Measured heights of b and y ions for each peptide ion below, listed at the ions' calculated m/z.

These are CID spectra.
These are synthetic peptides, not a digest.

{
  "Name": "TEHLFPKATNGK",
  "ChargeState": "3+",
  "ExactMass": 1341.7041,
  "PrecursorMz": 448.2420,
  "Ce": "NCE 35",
  "peakList": [[556.814, 100, "y10^2"], [427.232, 16, "b7^2"], [231.098, 15, "b2"], [431.743, 14, "y8^2"], [488.285, 13, "y9^2"], [490.262, 12, "y5"], [358.208, 10, "y7^2"], [419.225, 8, "y4"], [368.156, 8, "b3"], [628.309, 7, "b5"], [621.336, 6, "y11^2"], [715.410, 6, "y7"], [598.807, 6, "b11^2"], [481.241, 5, "b4"], [147.113, 4, "y1"], [618.357, 3, "y6"], [862.478, 3, "y8"], [725.362, 3, "b6"], [513.274, 2, "b9^2"], [204.134, 2, "y2"], [570.296, 2, "b10^2"], [462.751, 2, "b8^2"], [245.635, 1, "y5^2"], [309.682, 1, "y6^2"], [318.177, 1, "y3"], [314.658, 1, "b5^2"], [363.184, 1, "b6^2"], [159.592, 1, "y3^2"], [975.562, 1, "y9"], [241.124, 1, "b4^2"], [853.457, 1, "b7"], [924.494, 1, "b8"], [210.116, 1, "y4^2"], [1025.542, 1, "b9"]]
}

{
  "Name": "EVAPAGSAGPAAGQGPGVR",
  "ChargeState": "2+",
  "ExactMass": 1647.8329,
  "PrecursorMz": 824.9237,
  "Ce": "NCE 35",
  "peakList": [[675.350, 100, "y16^2"], [710.868, 34, "y17^2"], [966.512, 24, "y11"], [909.490, 16, "y10"], [670.363, 13, "y7"], [1037.549, 10, "y12"], [741.400, 7, "y8"], [485.283, 7, "y5"], [1181.602, 6, "y14"], [683.336, 5, "b8"], [1124.581, 4, "y13"], [740.357, 4, "b9"], [979.484, 4, "b12"], [1349.692, 3, "y16"], [1164.564, 3, "b14"], [428.262, 3, "y4"], [613.342, 2, "y6"], [612.299, 2, "b7"], [591.305, 2, "y14^2"], [908.447, 1, "b11"], [1474.729, 1, "b18"], [1221.586, 1, "b15"], [468.245, 1, "b5"], [525.267, 1, "b6"], [1252.639, 1, "y15"], [1036.506, 1, "b13"], [812.437, 1, "y9"], [455.249, 1, "y10^2"], [760.402, 1, "y18^2"], [1420.729, 1, "y17"], [626.823, 1, "y15^2"], [300.155, 1, "b3"], [483.759, 1, "y11^2"], [406.722, 1, "y9^2"], [274.187, 1, "y2"], [331.209, 1, "y3"], [397.208, 1, "b4"], [519.278, 1, "y12^2"], [1375.660, 1, "b17"], [1318.639, 1, "b16"], [837.410, 1, "b10"], [1519.798, 1, "y18"]]
}

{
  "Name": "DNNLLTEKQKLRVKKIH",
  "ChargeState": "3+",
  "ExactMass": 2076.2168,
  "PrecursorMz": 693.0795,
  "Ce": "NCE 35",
  "peakList": [[811.017, 100, "y13^2"], [754.475, 69, "y12^2"], [961.581, 68, "b16^2"], [649.359, 32, "b11^2"], [867.559, 29, "y14^2"], [905.039, 28, "b15^2"], [924.581, 17, "y15^2"], [840.991, 13, "b14^2"], [639.430, 11, "y10^2"], [230.077, 11, "b2"], [457.204, 11, "b4"], [344.120, 9, "b3"], [575.383, 5, "y9^2"], [269.161, 4, "y2"], [703.951, 4, "y11^2"], [525.351, 4, "y4"], [397.256, 3, "y3"], [624.419, 3, "y5"], [780.520, 3, "y6"], [570.288, 3, "b5"], [727.410, 2, "b12^2"], [511.353, 2, "y8^2"], [447.306, 2, "y7^2"], [893.604, 2, "y7"], [800.378, 2, "b7"], [1021.699, 1, "y8"], [1056.532, 1, "b9"], [1149.758, 1, "y9"], [390.764, 1, "y6^2"], [1184.627, 1, "b10"], [928.473, 1, "b8"], [528.770, 1, "b9^2"], [981.602, 1, "y16^2"], [263.179, 1, "y4^2"], [1552.881, 1, "b13"], [1680.976, 1, "b14"], [1297.711, 1, "b11"], [1453.812, 1, "b12"], [1277.853, 1, "y10"], [199.132, 1, "y3^2"], [1507.943, 1, "y12"]]
}

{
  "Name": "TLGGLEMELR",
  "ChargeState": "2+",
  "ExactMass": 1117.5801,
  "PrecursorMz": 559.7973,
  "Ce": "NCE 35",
  "peakList": [[904.456, 100, "y8"], [677.329, 28, "y5"], [215.139, 16, "b2"], [548.286, 13, "y4"], [442.266, 9, "b5"], [790.413, 8, "y6"], [847.434, 8, "y7"], [424.221, 8, "y7^2"], [452.731, 7, "y8^2"], [509.273, 6, "y9^2"], [288.203, 5, "y2"], [417.246, 4, "y3"], [831.392, 3, "b8"], [329.182, 3, "b4"], [944.476, 3, "b9"], [272.160, 3, "b3"], [395.710, 2, "y6^2"], [175.119, 2, "y1"], [702.349, 2, "b7"], [571.309, 1, "b6"], [339.168, 1, "y5^2"], [1017.540, 1, "y9"]]
}

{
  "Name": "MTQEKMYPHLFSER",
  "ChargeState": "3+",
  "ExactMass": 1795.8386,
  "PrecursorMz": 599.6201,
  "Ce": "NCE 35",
  "peakList": [[590.284, 100, "y9^2"], [651.346, 61, "y5"], [538.262, 61, "y4"], [573.757, 49, "b9^2"], [718.853, 37, "y11^2"], [443.233, 35, "y7^2"], [833.406, 35, "y13^2"], [654.332, 31, "y10^2"], [811.871, 29, "b13^2"], [782.882, 28, "y12^2"], [630.299, 19, "b10^2"], [885.458, 18, "y7"], [394.706, 15, "y6^2"], [788.405, 15, "y6"], [524.764, 14, "y8^2"], [912.395, 14, "b7"], [326.177, 12, "y5^2"], [703.833, 11, "b11^2"], [749.332, 9, "b6"], [233.095, 9, "b2"], [490.197, 9, "b4"], [391.194, 8, "y3"], [175.119, 6, "y1"], [505.228, 6, "b8^2"], [747.349, 5, "b12^2"], [1048.521, 5, "y8"], [361.154, 4, "b3"], [1009.448, 4, "b8"], [456.701, 4, "b7^2"], [618.292, 3, "b5"], [1179.562, 3, "y9"], [304.162, 2, "y2"], [375.170, 1, "b6^2"], [1146.507, 1, "b9"], [196.100, 1, "y3^2"], [1259.591, 1, "b10"], [1307.656, 1, "y10"]]
}

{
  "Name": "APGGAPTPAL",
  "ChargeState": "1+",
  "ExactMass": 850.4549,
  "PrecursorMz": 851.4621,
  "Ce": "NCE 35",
  "peakList": [[498.292, 100, "y5"], [552.278, 71, "b7"], [300.192, 61, "y3"], [720.367, 50, "b9"], [780.425, 22, "y9"], [354.177, 20, "b5"], [683.372, 16, "y8"], [569.329, 11, "y6"], [283.140, 9, "b4"], [649.330, 5, "b8"], [451.230, 5, "b6"], [626.351, 5, "y7"], [401.239, 4, "y4"]]
}

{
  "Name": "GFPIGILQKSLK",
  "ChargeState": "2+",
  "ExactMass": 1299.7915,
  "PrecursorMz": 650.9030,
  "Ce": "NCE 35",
  "peakList": [[548.858, 100, "y10^2"], [886.572, 16, "y8"], [716.466, 8, "y6"], [1096.709, 4, "y10"], [999.656, 3, "y9"], [829.551, 3, "y7"], [585.340, 3, "b6"], [443.790, 3, "y8^2"], [1154.693, 3, "b11"], [603.382, 3, "y5"], [347.229, 3, "y3"], [698.424, 2, "b7"], [302.150, 2, "b3"], [622.392, 2, "y11^2"], [954.577, 1, "b9"], [475.324, 1, "y4"], [826.482, 1, "b8"], [472.255, 1, "b5"], [1041.609, 1, "b10"], [500.332, 1, "y9^2"], [415.234, 1, "b4"], [415.279, 1, "y7^2"], [260.197, 1, "y2"], [205.097, 1, "b2"], [577.850, 1, "b11^2"], [521.308, 1, "b10^2"], [477.792, 1, "b9^2"], [358.737, 1, "y6^2"]]
}

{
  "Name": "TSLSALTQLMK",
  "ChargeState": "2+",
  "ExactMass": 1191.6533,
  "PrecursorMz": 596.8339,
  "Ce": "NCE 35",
  "peakList": [[891.497, 100, "y8"], [733.428, 90, "y6"], [620.344, 87, "y5"], [502.794, 62, "y9^2"], [804.465, 56, "y7"], [1004.581, 45, "y9"], [519.296, 39, "y4"], [1046.555, 31, "b10"], [573.324, 31, "b6"], [391.237, 26, "y3"], [278.153, 22, "y2"], [915.515, 21, "b9"], [460.240, 18, "b5"], [389.203, 15, "b4"], [802.430, 13, "b8"], [674.372, 12, "b7"], [189.087, 9, "b2"], [302.171, 8, "b3"], [546.310, 4, "y10^2"], [446.252, 2, "y8^2"], [1091.613, 1, "y10"], [402.736, 1, "y7^2"], [367.217, 1, "y6^2"]]
}

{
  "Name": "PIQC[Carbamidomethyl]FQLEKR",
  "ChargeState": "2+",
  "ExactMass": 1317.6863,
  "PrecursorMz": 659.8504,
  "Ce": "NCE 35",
  "peakList": [[554.782, 100, "y8^2"], [980.498, 91, "y7"], [545.341, 78, "y4"], [1108.557, 59, "y8"], [611.324, 56, "y9^2"], [303.214, 52, "y2"], [820.468, 42, "y6"], [1016.487, 38, "b8"], [673.399, 21, "y5"], [432.257, 19, "y3"], [339.203, 18, "b3"], [774.360, 16, "b6"], [887.444, 14, "b7"], [646.302, 14, "b5"], [1144.582, 11, "b9"], [499.233, 7, "b4"], [490.753, 7, "y7^2"], [211.144, 6, "b2"], [572.795, 6, "b9^2"], [1221.641, 3, "y9"], [337.203, 1, "y5^2"]]
}

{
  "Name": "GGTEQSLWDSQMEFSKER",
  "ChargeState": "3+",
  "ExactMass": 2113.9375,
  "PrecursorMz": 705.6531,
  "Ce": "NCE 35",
  "peakList": [[821.880, 100, "y13^2"], [885.909, 80, "y14^2"], [721.822, 66, "y11^2"], [778.364, 35, "y12^2"], [950.431, 34, "y15^2"], [673.315, 28, "b7"], [628.782, 21, "y10^2"], [571.269, 12, "y9^2"], [666.357, 6, "y5"], [473.199, 5, "b5"], [859.394, 5, "b8"], [519.289, 5, "y4"], [795.400, 4, "y6"], [970.920, 4, "b17^2"], [345.140, 3, "b4"], [463.724, 3, "y7^2"], [560.231, 3, "b6"], [926.440, 2, "y7"], [527.753, 2, "y8^2"], [1000.955, 2, "y16^2"], [398.203, 1, "y6^2"], [216.098, 1, "b3"], [1141.531, 1, "y9"], [432.257, 1, "y3"], [1054.499, 1, "y8"], [1029.465, 1, "y17^2"], [974.421, 1, "b9"], [333.682, 1, "y5^2"], [1061.453, 1, "b10"], [260.148, 1, "y4^2"], [304.162, 1, "y2"], [1449.595, 1, "b13"], [1555.721, 1, "y12"], [1320.552, 1, "b12"]]
}

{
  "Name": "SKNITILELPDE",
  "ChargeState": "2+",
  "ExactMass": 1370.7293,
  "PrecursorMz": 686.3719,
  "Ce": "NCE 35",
  "peakList": [[1012.604, 100, "b9"], [360.140, 93, "y3"], [657.393, 80, "b6"], [715.351, 69, "y6"], [473.224, 58, "y4"], [899.520, 55, "b8"], [770.477, 38, "b7"], [602.267, 18, "y5"], [929.483, 14, "y8"], [828.435, 12, "y7"], [443.261, 9, "b4"], [544.309, 9, "b5"], [612.845, 8, "b11^2"], [263.087, 4, "y2"], [555.332, 2, "b10^2"], [1224.683, 2, "b11"], [1156.610, 2, "y10"], [1042.567, 1, "y9"], [216.134, 1, "b2"], [330.177, 1, "b3"], [506.806, 1, "b9^2"], [1109.656, 1, "b10"], [329.200, 1, "b6^2"], [450.263, 1, "b8^2"]]
}

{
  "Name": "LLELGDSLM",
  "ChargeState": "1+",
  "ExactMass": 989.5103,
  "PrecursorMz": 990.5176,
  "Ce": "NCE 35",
  "peakList": [[841.467, 100, "b8"], [728.383, 56, "b7"], [641.350, 26, "b6"], [635.307, 24, "y6"], [764.349, 23, "y7"], [356.218, 9, "b3"], [877.434, 8, "y8"], [469.302, 7, "b4"], [526.324, 4, "b5"], [465.201, 2, "y4"], [522.223, 2, "y5"], [350.174, 1, "y3"]]
}

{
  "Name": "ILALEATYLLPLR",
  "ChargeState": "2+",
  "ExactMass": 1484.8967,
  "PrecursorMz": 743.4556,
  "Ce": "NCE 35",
  "peakList": [[498.340, 100, "y4"], [385.256, 99, "y3"], [1101.655, 80, "b10"], [988.571, 70, "b9"], [875.487, 41, "b8"], [875.535, 41, "y7"], [611.376, 39, "b6"], [611.424, 39, "y5"], [774.487, 21, "y6"], [946.572, 19, "y8"], [1075.615, 17, "y9"], [712.424, 8, "b7"], [1259.736, 8, "y11"], [540.339, 6, "b5"], [1188.699, 5, "y10"], [298.213, 5, "b3"], [411.297, 3, "b4"], [1311.792, 2, "b12"], [227.175, 2, "b2"], [630.372, 1, "y11^2"], [288.203, 1, "y2"], [1198.708, 1, "b11"], [594.853, 1, "y10^2"], [538.311, 1, "y9^2"], [1372.820, 1, "y12"]]
}